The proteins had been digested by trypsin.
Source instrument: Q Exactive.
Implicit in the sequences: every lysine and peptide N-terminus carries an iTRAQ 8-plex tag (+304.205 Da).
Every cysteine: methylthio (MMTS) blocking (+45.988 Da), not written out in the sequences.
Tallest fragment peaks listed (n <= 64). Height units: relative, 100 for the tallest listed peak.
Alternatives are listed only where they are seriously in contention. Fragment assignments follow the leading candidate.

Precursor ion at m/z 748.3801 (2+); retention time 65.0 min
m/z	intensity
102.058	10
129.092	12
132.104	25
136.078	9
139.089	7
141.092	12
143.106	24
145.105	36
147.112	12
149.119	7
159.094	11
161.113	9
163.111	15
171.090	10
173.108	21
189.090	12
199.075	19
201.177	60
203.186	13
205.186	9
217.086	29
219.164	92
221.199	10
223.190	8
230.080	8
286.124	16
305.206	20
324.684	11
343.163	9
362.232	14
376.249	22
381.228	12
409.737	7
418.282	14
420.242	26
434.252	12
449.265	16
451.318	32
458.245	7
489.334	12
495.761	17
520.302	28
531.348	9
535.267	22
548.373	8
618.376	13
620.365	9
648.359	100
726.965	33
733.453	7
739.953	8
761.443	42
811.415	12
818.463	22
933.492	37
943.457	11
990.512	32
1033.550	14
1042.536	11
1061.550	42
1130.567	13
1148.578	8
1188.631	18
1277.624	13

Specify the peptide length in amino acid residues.
Peptide length = 13 residues.

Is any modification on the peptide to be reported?
Modifications to report: none.

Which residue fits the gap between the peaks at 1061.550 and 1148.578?
Spacing 87.028 -> serine (S), residue mass 87.032.

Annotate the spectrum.
362.232 → b(1)
449.265 → b(2)
520.302 → b(3)
620.365 → a(4)
648.359 → b(4)
733.453 → a(5)
761.443 → b(5)
818.463 → b(6)
933.492 → b(7)
990.512 → b(8)
1033.550 → a(9)
1061.550 → b(9)
1130.567 → b(10)-H2O
1148.578 → b(10)
1277.624 → b(11)

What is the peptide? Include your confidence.
GSAQLGDGASESL
Confidence: 0.99

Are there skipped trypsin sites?
No.

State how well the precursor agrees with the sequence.
Taking 748.3807 as the calculated m/z, the error equals -0.8 ppm.